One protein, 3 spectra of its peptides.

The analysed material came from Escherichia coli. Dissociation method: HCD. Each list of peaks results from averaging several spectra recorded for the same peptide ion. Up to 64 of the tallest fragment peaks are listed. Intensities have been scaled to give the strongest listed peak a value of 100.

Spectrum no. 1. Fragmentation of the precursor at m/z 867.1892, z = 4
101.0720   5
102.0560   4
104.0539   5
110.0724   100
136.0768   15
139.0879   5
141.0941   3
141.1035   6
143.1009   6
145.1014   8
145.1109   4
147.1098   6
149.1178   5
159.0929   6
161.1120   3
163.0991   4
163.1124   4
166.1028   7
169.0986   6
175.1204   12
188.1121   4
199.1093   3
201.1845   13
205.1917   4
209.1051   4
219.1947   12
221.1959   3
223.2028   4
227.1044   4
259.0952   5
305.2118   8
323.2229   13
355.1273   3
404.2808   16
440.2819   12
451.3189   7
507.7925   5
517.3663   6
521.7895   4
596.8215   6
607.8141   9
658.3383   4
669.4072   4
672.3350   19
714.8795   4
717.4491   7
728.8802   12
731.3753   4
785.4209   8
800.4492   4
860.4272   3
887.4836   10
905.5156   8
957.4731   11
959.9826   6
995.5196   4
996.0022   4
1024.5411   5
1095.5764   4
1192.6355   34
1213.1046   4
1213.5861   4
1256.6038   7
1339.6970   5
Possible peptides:
  (+304.21)-VLAEMGHGDEIIFSDAHFPAHSMGPQVIR [confident, 99%]
Annotated peaks: 175.1204 (y1+); 669.4072 (y6+); 800.4492 (y7+); 887.4836 (y8+); 1024.5411 (y9+); 1095.5764 (y10+); 1192.6355 (y11+); 596.8215 (y11++); 1339.6970 (y12+); 404.2808 (b1+); 517.3663 (b2+); 717.4491 (b4+); 905.5156 (b6+); 521.7895 (b7++); 607.8141 (b9++); 672.3350 (b10++); 728.8802 (b11++); 785.4209 (b12++); 959.9826 (b15++); 995.5196 (b16++); 860.4272 (b21+++); 141.1035 (int PA-CO); 169.0986 (int PA); 209.1051 (int AH); 101.0720 (immonium Q); 102.0560 (immonium E); 104.0539 (immonium M); 110.0724 (immonium H); 305.2118 (tag ion)

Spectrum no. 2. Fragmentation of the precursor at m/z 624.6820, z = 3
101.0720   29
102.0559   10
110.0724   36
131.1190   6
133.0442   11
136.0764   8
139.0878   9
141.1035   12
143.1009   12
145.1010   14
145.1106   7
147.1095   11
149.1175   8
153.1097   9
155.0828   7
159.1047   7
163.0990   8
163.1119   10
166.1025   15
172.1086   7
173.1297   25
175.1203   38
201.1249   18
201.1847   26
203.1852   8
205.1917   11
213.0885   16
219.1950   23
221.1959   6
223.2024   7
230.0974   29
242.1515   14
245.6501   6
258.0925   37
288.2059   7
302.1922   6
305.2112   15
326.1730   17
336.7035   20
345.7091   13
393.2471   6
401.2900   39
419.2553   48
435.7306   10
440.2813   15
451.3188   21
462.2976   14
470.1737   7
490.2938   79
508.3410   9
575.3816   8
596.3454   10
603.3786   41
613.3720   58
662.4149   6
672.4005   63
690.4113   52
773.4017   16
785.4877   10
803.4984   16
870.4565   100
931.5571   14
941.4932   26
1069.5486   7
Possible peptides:
  (+304.21)-NALSLQAPC(+57.02)PDIIR [confident, 99%]
Annotated peaks: 175.1203 (y1+); 288.2059 (y2+); 401.2900 (y3+); 613.3720 (y5+); 773.4017 (y6+); 870.4565 (y7+); 435.7306 (y7++); 941.4932 (y8+); 1069.5486 (y9+); 419.2553 (b1+); 490.2938 (b2+); 603.3786 (b3+); 690.4113 (b4+); 803.4984 (b5+); 931.5571 (b6+); 596.3454 (y5-NH3+); 672.4005 (b4-H2O+); 785.4877 (b5-H2O+); 462.2976 (a2+); 575.3816 (a3+); 662.4149 (a4+); 173.1297 (int LS-CO); 201.1249 (int LS); 213.0885 (int PD); 230.0974 (int PC(+57.02)-CO); 242.1515 (int LQ); 258.0925 (int PC(+57.02)); 326.1730 (int PDI); 470.1737 (int PC(+57.02)PD); 101.0720 (immonium Q); 133.0442 (immonium C(cam)); 305.2112 (tag ion)

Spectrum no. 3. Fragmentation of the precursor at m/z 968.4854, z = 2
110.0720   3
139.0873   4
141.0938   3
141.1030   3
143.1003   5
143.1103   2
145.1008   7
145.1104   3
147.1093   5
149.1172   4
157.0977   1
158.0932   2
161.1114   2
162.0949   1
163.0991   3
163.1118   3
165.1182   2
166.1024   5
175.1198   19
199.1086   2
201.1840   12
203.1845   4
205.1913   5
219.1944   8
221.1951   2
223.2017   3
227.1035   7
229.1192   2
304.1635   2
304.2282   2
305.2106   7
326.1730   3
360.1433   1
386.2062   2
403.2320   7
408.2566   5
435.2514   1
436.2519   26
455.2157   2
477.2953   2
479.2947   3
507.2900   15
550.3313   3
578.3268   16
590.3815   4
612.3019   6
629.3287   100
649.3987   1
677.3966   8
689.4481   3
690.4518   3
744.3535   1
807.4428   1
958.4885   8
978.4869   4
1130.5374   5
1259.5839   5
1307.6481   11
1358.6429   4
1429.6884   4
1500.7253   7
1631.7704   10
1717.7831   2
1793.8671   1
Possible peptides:
  (+304.21)-MAAVEGDTLDPEVER [confident, 99%]
Annotated peaks: 175.1198 (y1+); 304.1635 (y2+); 403.2320 (y3+); 629.3287 (y5+); 744.3535 (y6+); 958.4885 (y8+); 1130.5374 (y10+); 1259.5839 (y11+); 1358.6429 (y12+); 1429.6884 (y13+); 1500.7253 (y14+); 436.2519 (b1+); 507.2900 (b2+); 578.3268 (b3+); 677.3966 (b4+); 978.4869 (b7+); 1307.6481 (b10+); 158.0932 (y1-NH3+); 386.2062 (y3-NH3+); 612.3019 (y5-NH3+); 408.2566 (a1+); 479.2947 (a2+); 550.3313 (a3+); 649.3987 (a4+); 199.1086 (int PE-CO); 227.1035 (int PE); 229.1192 (int VE); 326.1730 (int LDP); 455.2157 (int LDPE); 305.2106 (tag ion)

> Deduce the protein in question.
L-fucose mutarotase (fucU, P0AEN8).

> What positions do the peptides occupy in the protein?
VLAEMGHGDEIIFSDAHFPAHSMGPQVIR (16-44), MAAVEGDTLDPEVER (73-87), NALSLQAPCPDIIR (91-104).

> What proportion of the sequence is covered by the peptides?
58 of 140 amino acid residues (41%).